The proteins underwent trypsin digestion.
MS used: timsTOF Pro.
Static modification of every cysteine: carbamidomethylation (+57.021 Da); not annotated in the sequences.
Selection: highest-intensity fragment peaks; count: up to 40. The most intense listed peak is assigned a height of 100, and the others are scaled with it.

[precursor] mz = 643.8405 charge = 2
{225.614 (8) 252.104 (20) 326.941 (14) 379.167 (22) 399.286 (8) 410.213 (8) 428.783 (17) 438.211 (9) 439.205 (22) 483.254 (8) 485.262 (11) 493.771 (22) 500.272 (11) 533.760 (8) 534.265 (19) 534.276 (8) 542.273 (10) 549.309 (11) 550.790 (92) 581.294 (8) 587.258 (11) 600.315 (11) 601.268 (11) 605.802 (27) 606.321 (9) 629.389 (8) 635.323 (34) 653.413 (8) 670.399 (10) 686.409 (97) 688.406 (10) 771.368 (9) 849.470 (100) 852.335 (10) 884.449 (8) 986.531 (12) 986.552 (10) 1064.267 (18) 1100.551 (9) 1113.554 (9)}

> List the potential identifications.
* SVNHYGLLIDR, 99%

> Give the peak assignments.
- internal NH, 252.104
- b4, 438.211
- y8-NH3²⁺, 485.262
- y8²⁺, 493.771
- y9-NH3²⁺, 542.273
- y9²⁺, 550.790
- y10²⁺, 600.315
- b5, 601.268
- y5, 629.389
- prec-NH3²⁺, 635.323
- y6, 686.409
- b7, 771.368
- y7, 849.470
- b8, 884.449
- y8, 986.531
- y9, 1100.551